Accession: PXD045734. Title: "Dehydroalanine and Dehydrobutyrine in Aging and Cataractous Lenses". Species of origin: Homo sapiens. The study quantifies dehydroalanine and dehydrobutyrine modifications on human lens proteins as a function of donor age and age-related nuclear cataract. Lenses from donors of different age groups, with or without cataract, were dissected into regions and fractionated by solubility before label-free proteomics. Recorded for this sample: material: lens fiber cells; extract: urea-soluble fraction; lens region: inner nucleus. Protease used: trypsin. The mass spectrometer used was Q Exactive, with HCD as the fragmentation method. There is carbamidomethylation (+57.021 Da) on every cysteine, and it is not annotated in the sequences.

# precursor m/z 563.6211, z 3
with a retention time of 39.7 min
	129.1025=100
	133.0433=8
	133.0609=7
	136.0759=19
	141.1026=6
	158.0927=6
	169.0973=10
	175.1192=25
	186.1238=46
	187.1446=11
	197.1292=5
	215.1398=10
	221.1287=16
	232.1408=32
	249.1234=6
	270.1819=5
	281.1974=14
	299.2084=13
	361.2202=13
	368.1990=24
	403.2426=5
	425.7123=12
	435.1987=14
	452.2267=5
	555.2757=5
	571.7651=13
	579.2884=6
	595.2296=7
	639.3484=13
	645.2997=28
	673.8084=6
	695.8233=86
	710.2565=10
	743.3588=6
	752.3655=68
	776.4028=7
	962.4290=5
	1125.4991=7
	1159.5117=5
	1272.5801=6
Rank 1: GKITFYEDRAFQ[+0.9840]GR
Match confidence: 0.98
Calculated mass: 1687.8318 Da | Share of listed intensity explained: 69% | Neutral mass: 1687.841 Da | Residues the ladder does not order: G1-K2, Y6-E7, A10-Q12
Fragment assignments: 136.0759: immonium Y; 141.1026: b3-H2O++; 158.0927: y1-NH3; 169.0973: b2-NH3; 175.1192: y1; 186.1238: b2; 187.1446: internal IT-CO; 197.1292: internal IT-H2O; 215.1398: internal IT; 221.1287: internal TF-CO; 232.1408: y2; 249.1234: internal TF; 281.1974: b3-H2O; 299.2084: b3; 368.1990: y6++; 425.7123: y7++; 571.7651: y9++; 579.2884: y5; 645.2997: y10++; 695.8233: y11++; 743.3588: y12-H2O++; 752.3655: y12++; 962.4290: y8-NH3; 1125.4991: y9-NH3